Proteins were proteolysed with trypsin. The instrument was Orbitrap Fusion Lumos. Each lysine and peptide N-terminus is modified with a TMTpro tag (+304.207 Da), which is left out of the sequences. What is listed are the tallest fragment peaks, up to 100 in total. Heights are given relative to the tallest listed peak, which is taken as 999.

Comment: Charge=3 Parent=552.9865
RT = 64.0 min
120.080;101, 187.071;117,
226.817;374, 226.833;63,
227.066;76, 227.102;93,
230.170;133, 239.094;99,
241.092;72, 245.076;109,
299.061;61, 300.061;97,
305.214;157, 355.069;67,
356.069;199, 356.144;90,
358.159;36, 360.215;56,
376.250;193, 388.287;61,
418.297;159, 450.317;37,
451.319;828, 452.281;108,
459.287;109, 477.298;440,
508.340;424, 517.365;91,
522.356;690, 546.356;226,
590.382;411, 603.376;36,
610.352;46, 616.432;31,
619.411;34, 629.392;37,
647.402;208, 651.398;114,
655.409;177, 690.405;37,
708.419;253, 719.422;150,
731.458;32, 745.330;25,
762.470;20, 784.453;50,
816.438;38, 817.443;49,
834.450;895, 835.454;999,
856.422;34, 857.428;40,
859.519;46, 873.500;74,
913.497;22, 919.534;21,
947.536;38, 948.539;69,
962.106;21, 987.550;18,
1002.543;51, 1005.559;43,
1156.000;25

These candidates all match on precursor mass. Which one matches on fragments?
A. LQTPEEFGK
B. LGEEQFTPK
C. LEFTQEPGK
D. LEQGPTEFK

Choice A, LQTPEEFGK.

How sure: 0.99
Marked peaks: {"451.319": "y(1)+", "508.340": "y(2)+", "655.409": "y(3)+", "784.453": "y(4)+", "913.497": "y(5)+", "418.297": "b(1)+", "546.356": "b(2)+", "647.402": "b(3)+", "873.500": "b(5)+", "1002.543": "b(6)+", "629.392": "b(3)-H2O+", "619.411": "a(3)+", "356.144": "internal PEE", "120.080": "imm F", "305.214": "cleaved tag"}
Apparently also in the isolation window: ATLEDLGQAK/3 at m/z 551.99, with b(2)+ 477.298, y(2)+ 522.356, b(3)+ 590.382, b(4)+ 719.422, b(5)+ 834.450, b(6)+ 947.536